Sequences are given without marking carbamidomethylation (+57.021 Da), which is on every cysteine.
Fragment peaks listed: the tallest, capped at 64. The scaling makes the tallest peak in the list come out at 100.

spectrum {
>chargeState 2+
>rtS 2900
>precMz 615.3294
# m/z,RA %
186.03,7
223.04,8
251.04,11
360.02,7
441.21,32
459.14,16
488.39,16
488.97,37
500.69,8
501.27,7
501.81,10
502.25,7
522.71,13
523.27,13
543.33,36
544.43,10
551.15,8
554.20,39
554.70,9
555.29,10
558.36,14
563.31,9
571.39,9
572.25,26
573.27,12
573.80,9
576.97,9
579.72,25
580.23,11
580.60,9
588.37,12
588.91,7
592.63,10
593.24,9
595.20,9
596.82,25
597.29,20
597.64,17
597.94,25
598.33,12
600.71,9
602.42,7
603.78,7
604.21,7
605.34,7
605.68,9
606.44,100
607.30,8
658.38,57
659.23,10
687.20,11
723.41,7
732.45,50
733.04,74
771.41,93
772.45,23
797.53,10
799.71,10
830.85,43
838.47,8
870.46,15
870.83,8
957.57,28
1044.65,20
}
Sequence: NASSVLDPLSAR
Confidence: 99%
Molecular formula: C51H88N16O19
Calculated mass: 1228.6412 Da
Explained intensity: 46%
Bonds covered: 7 of 11
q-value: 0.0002
Precursor neutral mass: 1228.644 Da
Interpreted peaks: b2 at 186.03, b4 at 360.02, b5-H2O at 441.21, b5 at 459.14, y5 at 543.33, y5 isotope at 544.43, b6-H2O at 554.20, y11 2+ at 558.36, b6 at 572.25, b6 isotope at 573.27, precursor-H2O 2+ at 606.44, y6 at 658.38, y6 isotope at 659.23, b7 at 687.20, y7 at 771.41, y7 isotope at 772.45, y8 at 870.46, y9 at 957.57, y10 at 1044.65

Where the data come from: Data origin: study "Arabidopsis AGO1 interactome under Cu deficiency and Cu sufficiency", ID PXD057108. Sample: Arabidopsis thaliana. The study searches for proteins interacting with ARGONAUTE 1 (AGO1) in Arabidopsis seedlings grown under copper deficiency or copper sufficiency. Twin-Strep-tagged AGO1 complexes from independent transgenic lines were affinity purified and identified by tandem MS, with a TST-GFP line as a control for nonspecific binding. The sample: strain: Col-0; material: seedlings; time: 12 days growth; extract: Strep-Tactin affinity purification of TST-AGO1 complexes. Proteolytic enzyme: trypsin. Fragment spectra were generated by CID and measured on Orbitrap Fusion. The fragment scans are low resolution (about ±0.5 m/z).